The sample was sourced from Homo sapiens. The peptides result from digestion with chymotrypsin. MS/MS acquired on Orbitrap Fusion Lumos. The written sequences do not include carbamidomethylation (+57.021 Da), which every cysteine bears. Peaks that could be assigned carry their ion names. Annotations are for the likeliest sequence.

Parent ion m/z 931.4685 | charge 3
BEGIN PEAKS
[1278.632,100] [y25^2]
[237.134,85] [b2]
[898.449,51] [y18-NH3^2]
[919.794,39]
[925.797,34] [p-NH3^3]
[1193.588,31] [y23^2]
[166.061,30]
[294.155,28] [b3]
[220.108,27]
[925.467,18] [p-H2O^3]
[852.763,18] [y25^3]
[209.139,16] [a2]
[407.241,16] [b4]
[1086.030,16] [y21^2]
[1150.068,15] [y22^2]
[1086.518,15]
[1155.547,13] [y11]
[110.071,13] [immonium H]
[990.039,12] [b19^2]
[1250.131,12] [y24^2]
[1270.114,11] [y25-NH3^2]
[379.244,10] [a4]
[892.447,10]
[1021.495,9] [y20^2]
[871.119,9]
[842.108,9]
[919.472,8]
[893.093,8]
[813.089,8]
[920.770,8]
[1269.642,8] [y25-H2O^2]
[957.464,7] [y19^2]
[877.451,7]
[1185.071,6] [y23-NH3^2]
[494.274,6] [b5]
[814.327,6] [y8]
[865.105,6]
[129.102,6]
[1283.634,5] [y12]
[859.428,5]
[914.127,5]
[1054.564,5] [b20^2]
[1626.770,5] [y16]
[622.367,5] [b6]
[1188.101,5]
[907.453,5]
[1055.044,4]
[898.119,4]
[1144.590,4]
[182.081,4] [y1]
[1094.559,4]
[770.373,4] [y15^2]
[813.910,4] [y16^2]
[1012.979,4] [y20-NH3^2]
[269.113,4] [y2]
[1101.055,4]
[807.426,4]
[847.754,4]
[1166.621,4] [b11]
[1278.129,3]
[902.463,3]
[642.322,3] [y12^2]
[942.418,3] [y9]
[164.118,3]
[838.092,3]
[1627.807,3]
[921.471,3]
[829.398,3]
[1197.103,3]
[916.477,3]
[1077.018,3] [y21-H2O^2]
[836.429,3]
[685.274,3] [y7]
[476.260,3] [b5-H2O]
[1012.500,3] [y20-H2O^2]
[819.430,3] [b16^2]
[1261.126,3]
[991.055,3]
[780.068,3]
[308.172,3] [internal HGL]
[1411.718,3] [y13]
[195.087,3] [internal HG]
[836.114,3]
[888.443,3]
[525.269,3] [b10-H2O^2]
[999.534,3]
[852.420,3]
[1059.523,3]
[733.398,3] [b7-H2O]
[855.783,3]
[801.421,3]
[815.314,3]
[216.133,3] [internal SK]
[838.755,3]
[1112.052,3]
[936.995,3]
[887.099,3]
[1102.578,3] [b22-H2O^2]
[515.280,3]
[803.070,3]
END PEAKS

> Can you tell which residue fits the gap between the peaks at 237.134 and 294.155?
The interval measures 57.021 and matches glycine (G), residue mass 57.021.

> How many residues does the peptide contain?
27 residues in total.

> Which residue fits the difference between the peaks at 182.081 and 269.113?
Gap of 87.032 observed, consistent with residue mass 87.032 for serine (S).

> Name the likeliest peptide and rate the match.
VHGLSKEQTSVSGAQKGRKQ[+0.9840]GGSQSSY, highly likely